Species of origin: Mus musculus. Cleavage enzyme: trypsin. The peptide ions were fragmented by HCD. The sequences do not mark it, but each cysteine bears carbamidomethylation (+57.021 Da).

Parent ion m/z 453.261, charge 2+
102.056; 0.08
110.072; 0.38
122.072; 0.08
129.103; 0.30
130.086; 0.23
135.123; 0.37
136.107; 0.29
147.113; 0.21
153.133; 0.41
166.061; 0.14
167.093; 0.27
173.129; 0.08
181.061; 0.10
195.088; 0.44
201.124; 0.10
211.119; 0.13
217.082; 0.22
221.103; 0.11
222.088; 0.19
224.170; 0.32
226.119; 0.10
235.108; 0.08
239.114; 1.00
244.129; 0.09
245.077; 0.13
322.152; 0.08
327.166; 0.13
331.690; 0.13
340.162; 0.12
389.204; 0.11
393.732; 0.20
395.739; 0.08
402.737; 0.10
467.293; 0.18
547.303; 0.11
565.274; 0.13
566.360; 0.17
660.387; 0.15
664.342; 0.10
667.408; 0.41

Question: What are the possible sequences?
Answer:
1. THTVGSVAK(+6.02) (very high, 99%)

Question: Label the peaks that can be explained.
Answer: {"153.13": "y1 +K(+6.02)", "224.17": "y2 +A", "467.29": "y5 +GSV", "566.36": "y6 +V", "667.41": "y7 +T", "402.74": "y8^2 +H", "239.11": "b2 +TH", "340.16": "b3 +T", "135.12": "y1-H2O", "136.11": "y1-NH3", "393.73": "y8-H2O^2", "221.10": "b2-H2O", "322.15": "b3-H2O", "565.27": "b6-H2O", "664.34": "b7-H2O", "211.12": "a2", "173.13": "internal-TV-CO", "201.12": "internal-TV", "226.12": "internal-VGS-H2O", "244.13": "internal-VGS", "110.07": "imm(H)"}

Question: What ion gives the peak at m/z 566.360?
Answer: m/z 566.360 = y6; the last 6 residues (VGSVAK), charge 1+.